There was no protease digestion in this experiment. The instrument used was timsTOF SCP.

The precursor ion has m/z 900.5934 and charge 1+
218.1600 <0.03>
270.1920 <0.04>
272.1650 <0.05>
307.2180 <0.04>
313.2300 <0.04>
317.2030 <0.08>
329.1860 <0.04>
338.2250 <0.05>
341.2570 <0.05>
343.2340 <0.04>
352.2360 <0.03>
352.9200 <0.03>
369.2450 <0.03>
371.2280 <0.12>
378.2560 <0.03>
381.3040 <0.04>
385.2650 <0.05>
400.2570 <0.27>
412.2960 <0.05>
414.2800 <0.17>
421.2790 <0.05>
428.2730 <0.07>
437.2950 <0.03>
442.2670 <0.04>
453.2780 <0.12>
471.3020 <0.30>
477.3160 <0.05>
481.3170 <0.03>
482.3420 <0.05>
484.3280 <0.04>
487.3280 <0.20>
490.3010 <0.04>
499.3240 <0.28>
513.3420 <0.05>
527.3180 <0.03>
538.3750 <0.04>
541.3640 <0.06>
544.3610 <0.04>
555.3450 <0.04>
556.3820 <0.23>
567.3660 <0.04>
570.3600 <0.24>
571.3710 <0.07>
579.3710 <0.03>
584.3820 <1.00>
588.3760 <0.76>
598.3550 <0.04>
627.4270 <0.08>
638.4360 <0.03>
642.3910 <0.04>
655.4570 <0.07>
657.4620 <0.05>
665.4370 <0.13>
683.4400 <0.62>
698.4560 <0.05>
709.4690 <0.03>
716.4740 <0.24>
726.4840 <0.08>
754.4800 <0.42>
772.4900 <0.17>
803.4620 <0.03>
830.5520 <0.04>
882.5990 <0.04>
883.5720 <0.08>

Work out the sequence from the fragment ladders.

Neutral mass 899.586 Da (precursor m/z 900.5934, 1+).

Series: y; read from: C-terminus; start: water plus a proton (19.018):
y2 218.1600: +199.1422 = a gap that may be A + K (this step gives no order)
y 487.3280: +269.1680 = a gap that may be L/I + R (this step gives no order)
y 588.3760: +101.0480 = T
y 716.4740: +128.0980 = K
Beyond the last y ion, up to the whole peptide (MH+): 184.12 = a gap that may be A + L/I (this step gives no order)

b ladder, read from the N-terminal end, beginning with a proton (1.007):
b 313.2300: +312.2227 = a stretch of undetermined residues
b 414.2800: +101.0500 = T
b 471.3020: +57.0220 = G
b 584.3820: +113.0800 = L/I
b 683.4400: +99.0580 = V
b 754.4800: +71.0400 = A
Last b -> MH+ - H2O (whole peptide): 128.10 = K

Reading, N- to C-terminus: <gap 184.12>KTGLVAK (unresolved stretches are given as masses). Leu and Ile weigh the same, so both are written L.

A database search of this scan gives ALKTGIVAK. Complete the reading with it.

- AL: calculated 184.121, observed 184.12
Its calculated mass is 899.580 Da, and the precursor gives 899.586.

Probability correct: 0.99
Peak identities: y2 at 218.1600, y5 at 487.3280, y6 at 588.3760, y7 at 716.4740, b3 at 313.2300, b4 at 414.2800, b5 at 471.3020, b6 at 584.3820, b7 at 683.4400, b8 at 754.4800, y4-H2O at 412.2960, y6-H2O at 570.3600, y6-NH3 at 571.3710, y7-H2O at 698.4560, b5-H2O at 453.2780, b6-NH3 at 567.3660, b7-H2O at 665.4370, a6 at 556.3820, a7 at 655.4570, a8 at 726.4840, precursor-H2O at 882.5990, precursor-NH3 at 883.5720, internal-TGI at 272.1650, internal-LKT at 343.2340, internal-TGIV at 371.2280, internal-LKTG at 400.2570